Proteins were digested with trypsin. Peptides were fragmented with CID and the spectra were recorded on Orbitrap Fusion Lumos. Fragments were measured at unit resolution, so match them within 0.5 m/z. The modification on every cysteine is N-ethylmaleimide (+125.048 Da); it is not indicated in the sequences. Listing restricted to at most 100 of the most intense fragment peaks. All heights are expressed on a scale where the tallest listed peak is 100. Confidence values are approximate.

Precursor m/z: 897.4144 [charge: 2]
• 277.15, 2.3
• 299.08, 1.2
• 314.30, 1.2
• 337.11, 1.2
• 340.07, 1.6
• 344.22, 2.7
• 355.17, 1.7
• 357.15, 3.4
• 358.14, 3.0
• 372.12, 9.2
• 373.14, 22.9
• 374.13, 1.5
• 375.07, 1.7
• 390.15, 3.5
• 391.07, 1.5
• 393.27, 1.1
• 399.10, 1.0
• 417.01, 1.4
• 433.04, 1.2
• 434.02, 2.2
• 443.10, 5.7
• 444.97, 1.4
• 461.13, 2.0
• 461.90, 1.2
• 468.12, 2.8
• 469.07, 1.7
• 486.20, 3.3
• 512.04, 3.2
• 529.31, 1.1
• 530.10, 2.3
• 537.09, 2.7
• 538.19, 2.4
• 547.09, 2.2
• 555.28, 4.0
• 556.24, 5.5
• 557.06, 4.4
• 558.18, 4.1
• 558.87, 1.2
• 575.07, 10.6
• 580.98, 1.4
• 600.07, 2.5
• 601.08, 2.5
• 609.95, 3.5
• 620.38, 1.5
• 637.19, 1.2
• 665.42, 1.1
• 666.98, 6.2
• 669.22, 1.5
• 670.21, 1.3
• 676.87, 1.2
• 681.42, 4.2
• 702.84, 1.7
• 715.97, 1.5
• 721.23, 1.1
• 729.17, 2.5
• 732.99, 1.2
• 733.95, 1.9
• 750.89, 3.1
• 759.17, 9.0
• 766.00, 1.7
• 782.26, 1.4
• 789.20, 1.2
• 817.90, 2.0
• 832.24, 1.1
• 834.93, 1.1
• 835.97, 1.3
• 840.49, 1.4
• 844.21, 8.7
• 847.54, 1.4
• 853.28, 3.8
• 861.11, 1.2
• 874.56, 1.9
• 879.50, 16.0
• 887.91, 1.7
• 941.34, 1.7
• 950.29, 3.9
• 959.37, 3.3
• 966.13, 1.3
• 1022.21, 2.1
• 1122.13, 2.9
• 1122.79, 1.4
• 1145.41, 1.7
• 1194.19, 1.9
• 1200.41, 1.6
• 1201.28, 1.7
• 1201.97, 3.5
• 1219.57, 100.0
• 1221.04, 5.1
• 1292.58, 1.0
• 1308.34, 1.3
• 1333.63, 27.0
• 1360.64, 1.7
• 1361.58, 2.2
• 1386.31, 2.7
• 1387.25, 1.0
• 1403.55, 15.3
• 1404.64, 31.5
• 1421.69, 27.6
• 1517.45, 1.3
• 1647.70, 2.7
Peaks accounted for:
373.14  y3+
486.20  y4+
729.17  y6+
844.21  y7+
959.37  y8+
1219.57  y10+
1333.63  y11+
1404.64  y12+
759.17  y13++
277.15  b2+
390.15  b3+
575.07  b5+
950.29  b8+
1421.69  b12+
468.12  y4-H2O+
372.12  b3-H2O+
443.10  b4-H2O+
1403.55  b12-H2O+
374.13  y3+ isotope
Possible identities:
1. EFIANPYDDENLPEK, probability 0.99
Molecular formula: C80H116N18O29; Calculated mass: 1792.8156 Da; Bonds covered: 9 of 14; Neutral mass: 1792.814 Da; Stretches of unproven order: E1-F2, P6-Y7, E10-N11, P13-K15